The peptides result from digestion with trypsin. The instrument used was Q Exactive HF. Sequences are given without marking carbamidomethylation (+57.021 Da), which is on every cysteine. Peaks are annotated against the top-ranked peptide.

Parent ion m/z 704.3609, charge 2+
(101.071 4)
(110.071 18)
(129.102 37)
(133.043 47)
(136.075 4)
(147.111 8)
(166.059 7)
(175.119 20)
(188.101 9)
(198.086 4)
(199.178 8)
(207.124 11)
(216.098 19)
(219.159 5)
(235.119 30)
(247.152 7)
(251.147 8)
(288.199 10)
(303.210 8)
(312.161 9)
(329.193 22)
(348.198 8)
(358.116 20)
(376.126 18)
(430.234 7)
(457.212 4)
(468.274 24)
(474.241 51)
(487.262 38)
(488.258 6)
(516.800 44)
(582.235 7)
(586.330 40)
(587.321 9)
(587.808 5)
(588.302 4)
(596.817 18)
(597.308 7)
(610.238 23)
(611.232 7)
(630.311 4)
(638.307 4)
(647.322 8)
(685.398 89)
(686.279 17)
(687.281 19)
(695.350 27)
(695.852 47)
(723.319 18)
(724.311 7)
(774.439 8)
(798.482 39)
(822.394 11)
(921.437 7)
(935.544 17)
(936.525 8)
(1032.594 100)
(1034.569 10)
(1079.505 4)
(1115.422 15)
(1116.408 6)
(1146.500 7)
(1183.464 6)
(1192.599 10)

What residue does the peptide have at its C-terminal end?
Arginine, i.e. R.

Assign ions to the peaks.
175.12 -> y1; 329.19 -> y3; 487.26 -> y5; 586.33 -> y6; 685.40 -> y7; 798.48 -> y8; 935.54 -> y9; 468.27 -> y9²⁺; 1032.59 -> y10; 516.80 -> y10²⁺; 596.82 -> y11²⁺; 216.10 -> b2; 376.13 -> b3; 610.24 -> b5; 723.32 -> b6; 822.39 -> b7; 587.81 -> y11-H2O²⁺; 588.30 -> y11-NH3²⁺; 198.09 -> b2-H2O; 358.12 -> b3-H2O; 188.10 -> a2; 695.35 -> parent-H2O²⁺; 695.85 -> parent-NH3²⁺; 207.12 -> PH-CO internal; 235.12 -> PH internal; 110.07 -> imm H; 133.04 -> imm C(cam)

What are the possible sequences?
1. NTCPHIVVGTPGR - 99%